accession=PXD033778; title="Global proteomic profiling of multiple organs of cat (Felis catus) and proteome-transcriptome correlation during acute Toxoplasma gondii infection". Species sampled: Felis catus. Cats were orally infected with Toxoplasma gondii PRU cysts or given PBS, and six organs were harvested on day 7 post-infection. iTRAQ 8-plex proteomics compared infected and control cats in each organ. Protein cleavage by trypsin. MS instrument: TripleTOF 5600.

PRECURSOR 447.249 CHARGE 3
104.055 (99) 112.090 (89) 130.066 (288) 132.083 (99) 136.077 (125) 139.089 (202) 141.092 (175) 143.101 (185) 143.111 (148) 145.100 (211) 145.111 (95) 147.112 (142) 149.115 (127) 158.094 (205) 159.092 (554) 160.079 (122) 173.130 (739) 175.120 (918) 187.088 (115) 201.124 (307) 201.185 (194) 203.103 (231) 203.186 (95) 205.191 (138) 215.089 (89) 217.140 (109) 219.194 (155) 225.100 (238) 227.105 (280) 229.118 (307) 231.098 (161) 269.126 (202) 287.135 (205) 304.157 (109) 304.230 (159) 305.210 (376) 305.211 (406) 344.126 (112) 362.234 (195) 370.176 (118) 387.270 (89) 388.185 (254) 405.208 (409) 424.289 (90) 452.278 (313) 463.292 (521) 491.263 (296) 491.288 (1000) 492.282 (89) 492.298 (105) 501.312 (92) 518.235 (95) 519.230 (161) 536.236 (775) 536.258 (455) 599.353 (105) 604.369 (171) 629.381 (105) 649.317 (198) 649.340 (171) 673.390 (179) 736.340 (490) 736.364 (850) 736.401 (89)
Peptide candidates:
1) (itraq8)-WISIMTER (99%)
Molecular formula: C53[13C]7H98N15[15N]O16S
Monoisotopic mass: 1338.7273 Da
Matched intensity: 42%
Bonds covered: 7 of 7
Source protein: Annexin (ANXA2, A0ABI8A2I2)
Residues: 241-248
Observed mass: 1338.725 Da
Order not fixed by the main ion series: none
Assigned peaks:
y_1+: 175.12
y_2+: 304.16
y_3+: 405.21
y_4+: 536.26
y_5+: 649.34
y_6+: 736.36
b_1+: 491.29
b_2+: 604.37
y_1-NH3+: 158.09
y_2-NH3+: 287.14
y_3-NH3+: 388.19
y_4-H2O+: 518.24
y_4-NH3+: 519.23
b_3-H2O+: 673.39
a_1+: 463.29
imm. M: 104.06
imm. W: 159.09
whole tag: 305.21